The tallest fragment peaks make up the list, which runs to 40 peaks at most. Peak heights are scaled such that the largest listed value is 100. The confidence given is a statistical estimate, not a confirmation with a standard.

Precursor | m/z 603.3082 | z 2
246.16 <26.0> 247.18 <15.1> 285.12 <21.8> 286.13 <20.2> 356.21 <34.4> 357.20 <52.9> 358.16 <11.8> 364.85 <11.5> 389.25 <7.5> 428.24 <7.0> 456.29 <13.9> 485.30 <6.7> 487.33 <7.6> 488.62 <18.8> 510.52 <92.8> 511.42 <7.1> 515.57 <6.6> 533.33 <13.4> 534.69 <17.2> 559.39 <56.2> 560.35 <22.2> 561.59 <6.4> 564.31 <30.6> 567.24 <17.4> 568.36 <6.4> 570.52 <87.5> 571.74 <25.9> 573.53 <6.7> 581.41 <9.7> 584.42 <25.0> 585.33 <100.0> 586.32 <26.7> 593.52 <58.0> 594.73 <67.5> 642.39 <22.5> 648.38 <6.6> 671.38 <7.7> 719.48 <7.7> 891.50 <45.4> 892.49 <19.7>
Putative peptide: RQEIDNFQR 0.85
PTMs: none
Formula: C50H80N18O17
Calculated mass: 1204.5949 Da
Error: +5.8 ppm
Cleavages seen: 2 of 8
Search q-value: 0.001
Source protein: Outer membrane protein H (BAE27_13485, A0A1E7Z0M4)
Residues: 70-78
Observed mass: 1204.602 Da
Marked peaks:
| m/z | ion |
|---|---|
| 564.31 | y4 |
| 285.12 | b2 |
| 642.39 | b5 |
| 594.73 | precursor-18^2 |

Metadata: Species of origin: Acidithiobacillus caldus. Peptides were generated by digestion with trypsin. MS2 spectra: CID, acquired on LTQ Orbitrap Elite. The fragment scans are low resolution (about ±0.5 m/z).